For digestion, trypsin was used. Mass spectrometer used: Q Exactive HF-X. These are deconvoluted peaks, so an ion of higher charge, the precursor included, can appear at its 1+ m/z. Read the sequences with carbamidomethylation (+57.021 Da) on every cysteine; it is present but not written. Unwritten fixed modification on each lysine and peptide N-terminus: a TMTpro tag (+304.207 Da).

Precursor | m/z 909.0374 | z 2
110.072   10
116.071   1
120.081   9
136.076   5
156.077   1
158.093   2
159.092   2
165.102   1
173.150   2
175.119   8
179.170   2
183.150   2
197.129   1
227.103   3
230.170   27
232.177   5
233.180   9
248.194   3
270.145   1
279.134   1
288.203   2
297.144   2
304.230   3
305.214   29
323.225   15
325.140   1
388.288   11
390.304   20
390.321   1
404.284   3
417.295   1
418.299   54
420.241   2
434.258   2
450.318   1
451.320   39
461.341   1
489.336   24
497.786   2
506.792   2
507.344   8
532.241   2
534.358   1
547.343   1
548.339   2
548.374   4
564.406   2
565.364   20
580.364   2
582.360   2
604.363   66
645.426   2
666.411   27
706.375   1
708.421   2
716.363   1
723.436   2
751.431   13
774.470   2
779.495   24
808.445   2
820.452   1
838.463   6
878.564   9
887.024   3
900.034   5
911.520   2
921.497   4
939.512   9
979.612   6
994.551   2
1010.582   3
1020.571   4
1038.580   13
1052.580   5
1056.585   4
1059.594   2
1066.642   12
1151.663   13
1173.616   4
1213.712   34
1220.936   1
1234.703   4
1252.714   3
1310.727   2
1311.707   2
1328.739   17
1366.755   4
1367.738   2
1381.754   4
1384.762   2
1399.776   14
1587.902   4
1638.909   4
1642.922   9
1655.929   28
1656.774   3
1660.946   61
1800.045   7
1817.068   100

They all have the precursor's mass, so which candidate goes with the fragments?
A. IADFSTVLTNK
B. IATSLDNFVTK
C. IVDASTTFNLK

The answer is A, IADFSTVLTNK. The matched b and y ions number 20 for A, 6 for B and 5 for C.

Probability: 99%
Assignments: 1817.068 -> prec, 604.363 -> b3, 418.299 -> b1, 451.320 -> y1, 1213.712 -> y8, 305.214 -> intact tag, 666.411 -> y3, 779.495 -> y4, 489.336 -> b2, 565.364 -> y2, 390.304 -> a1, 1328.739 -> y9, 1399.776 -> y10, 1151.663 -> b8, 1038.580 -> b7, 751.431 -> b4, 1066.642 -> y7, 878.564 -> y5, 939.512 -> b6, 120.081 -> F immonium, 838.463 -> b5, 979.612 -> y6, 900.034 -> prec-H2O 2+, 1020.571 -> b7-H2O, 921.497 -> b6-H2O, 1381.754 -> y10-H2O, 1366.755 -> b10, 1234.703 -> b9-H2O, 1010.582 -> a7, 1252.714 -> b9, 1311.707 -> y9-NH3, 1310.727 -> y9-H2O, 723.436 -> a4, 911.520 -> a6, 548.339 -> y2-NH3, 820.452 -> b5-H2O, 461.341 -> a2